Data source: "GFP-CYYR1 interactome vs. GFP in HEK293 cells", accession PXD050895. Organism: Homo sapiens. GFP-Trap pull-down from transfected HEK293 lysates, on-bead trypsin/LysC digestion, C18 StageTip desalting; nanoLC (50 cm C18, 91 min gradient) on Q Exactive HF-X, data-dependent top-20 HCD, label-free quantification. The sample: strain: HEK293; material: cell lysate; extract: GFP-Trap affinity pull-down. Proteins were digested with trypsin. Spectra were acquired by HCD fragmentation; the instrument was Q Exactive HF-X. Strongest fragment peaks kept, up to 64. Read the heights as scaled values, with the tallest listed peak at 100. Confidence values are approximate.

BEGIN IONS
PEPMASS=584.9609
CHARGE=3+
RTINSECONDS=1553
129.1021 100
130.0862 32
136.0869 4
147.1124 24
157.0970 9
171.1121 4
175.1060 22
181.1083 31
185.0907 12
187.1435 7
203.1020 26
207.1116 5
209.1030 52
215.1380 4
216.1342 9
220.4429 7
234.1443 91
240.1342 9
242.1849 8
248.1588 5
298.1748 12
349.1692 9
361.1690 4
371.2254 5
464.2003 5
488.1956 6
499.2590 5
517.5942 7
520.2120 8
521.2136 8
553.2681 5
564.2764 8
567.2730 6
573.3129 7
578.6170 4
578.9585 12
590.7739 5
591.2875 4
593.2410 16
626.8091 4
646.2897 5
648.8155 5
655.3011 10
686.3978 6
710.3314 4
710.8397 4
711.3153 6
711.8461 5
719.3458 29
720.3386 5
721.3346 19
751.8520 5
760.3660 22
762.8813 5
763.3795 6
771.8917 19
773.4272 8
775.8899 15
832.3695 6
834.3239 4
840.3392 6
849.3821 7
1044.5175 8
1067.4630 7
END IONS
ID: TTIKEISMQKEDDSK - confident, 99%
Modified residues: none; Calculated mass: 1751.8611 Da; Mass error: -0.1 ppm; Matched intensity: 70%; Backbone bonds with an ion: 13 of 14; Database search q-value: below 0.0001; Source protein: Desmoplakin (DSP, P15924); Organism: Homo sapiens; Neutral mass: 1751.861 Da; Residues whose order the peaks leave open: none
Peak assignments: 129.1021 = y1-H2O, 130.0862 = y1-NH3, 147.1124 = y1, 175.1060 = a2, 185.0907 = b2-H2O, 187.1435 = internal TI-CO, 203.1020 = b2, 215.1380 = internal TI, 216.1342 = y2-H2O, 234.1443 = y2, 242.1849 = internal IK, 298.1748 = b3-H2O, 349.1692 = y3, 361.1690 = y6^2+, 371.2254 = internal IKE, 464.2003 = y4, 488.1956 = internal KEDD, 517.5942 = y13^3+, 573.3129 = b5, 578.9585 = parent-H2O^3+, 590.7739 = y10^2+, 593.2410 = y5, 646.2897 = y11-H2O^2+, 655.3011 = y11^2+, 686.3978 = b6, 710.3314 = y12-H2O^2+, 710.8397 = y12-NH3^2+, 719.3458 = y12^2+, 721.3346 = y6, 751.8520 = b13-NH3^2+, 760.3660 = b13^2+, 773.4272 = b7, 775.8899 = y13^2+, 832.3695 = y7-NH3, 849.3821 = y7, 1067.4630 = y9